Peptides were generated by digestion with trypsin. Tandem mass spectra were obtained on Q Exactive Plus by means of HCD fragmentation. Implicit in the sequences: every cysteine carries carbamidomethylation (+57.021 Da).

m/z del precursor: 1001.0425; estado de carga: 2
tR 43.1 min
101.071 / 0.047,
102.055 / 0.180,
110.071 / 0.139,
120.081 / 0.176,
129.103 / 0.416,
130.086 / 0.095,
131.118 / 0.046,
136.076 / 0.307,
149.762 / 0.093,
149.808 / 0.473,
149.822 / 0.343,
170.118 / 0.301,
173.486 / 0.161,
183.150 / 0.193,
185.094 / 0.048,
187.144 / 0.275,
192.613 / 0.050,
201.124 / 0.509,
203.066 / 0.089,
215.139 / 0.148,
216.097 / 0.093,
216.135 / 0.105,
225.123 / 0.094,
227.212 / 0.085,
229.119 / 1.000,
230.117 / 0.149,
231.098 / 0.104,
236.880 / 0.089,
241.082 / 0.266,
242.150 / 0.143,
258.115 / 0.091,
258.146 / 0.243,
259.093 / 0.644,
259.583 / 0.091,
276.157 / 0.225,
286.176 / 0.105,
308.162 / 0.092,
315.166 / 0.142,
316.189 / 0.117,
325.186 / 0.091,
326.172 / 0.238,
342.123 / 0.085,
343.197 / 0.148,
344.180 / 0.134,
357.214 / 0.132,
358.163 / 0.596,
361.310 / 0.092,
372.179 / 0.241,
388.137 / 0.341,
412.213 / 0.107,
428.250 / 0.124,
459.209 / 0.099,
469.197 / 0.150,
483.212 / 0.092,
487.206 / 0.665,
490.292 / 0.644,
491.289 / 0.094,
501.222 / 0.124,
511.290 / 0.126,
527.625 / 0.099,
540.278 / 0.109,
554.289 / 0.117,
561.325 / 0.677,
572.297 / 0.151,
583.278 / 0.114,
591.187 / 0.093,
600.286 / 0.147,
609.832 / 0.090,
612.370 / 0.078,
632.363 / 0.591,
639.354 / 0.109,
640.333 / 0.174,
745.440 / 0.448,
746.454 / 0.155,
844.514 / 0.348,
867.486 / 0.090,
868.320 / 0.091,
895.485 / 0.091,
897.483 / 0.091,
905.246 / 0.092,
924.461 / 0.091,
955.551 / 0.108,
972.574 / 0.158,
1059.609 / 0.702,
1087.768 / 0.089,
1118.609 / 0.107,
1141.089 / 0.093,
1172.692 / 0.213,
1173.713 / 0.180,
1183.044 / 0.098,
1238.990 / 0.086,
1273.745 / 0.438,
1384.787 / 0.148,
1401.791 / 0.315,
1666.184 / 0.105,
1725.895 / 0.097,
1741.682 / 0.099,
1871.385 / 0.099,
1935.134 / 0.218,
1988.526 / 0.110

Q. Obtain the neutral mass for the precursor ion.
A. Evaluating 2 × (m/z − 1.00728) gives 2000.070 Da.

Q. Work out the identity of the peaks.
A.
276.157 y2
490.292 y3
561.325 y4
632.363 y5
745.440 y6
844.514 y7
972.574 y8
1059.609 y9
1172.692 y10
1273.745 y11
1401.791 y12
229.119 b2
358.163 b3
487.206 b4
600.286 b5
129.103 y1-H2O
130.086 y1-NH3
258.146 y2-H2O
955.551 y8-NH3
1384.787 y12-NH3
469.197 b4-H2O
924.461 b8-H2O
201.124 a2
459.209 a4
572.297 a5
187.144 TL-CO internal
215.139 TL internal
216.097 SQ internal
231.098 EE-CO internal
241.082 EE-H2O internal
242.150 IQ internal
259.093 EE internal
286.176 AK[hydroxyisobutyryl] internal
315.166 SQV internal
316.189 K[hydroxyisobutyryl]E-CO internal
325.186 IQT-H2O internal
326.172 K[hydroxyisobutyryl]E-H2O internal
343.197 IQT internal
344.180 K[hydroxyisobutyryl]E internal
357.214 AAK[hydroxyisobutyryl] internal
372.179 EEI internal
388.137 EEE internal
428.250 LSQV internal
501.222 EEEI internal
101.071 immonium Q
102.055 immonium E

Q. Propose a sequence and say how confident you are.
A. VEEEIQTLSQVLAAK[hydroxyisobutyryl]EK
Confidence in the match: fairly high, 90%

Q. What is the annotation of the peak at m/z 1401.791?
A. m/z: 1401.791 | Ion: y12 | Description: the last 12 residues (QTLSQVLAAKEK), charge 1+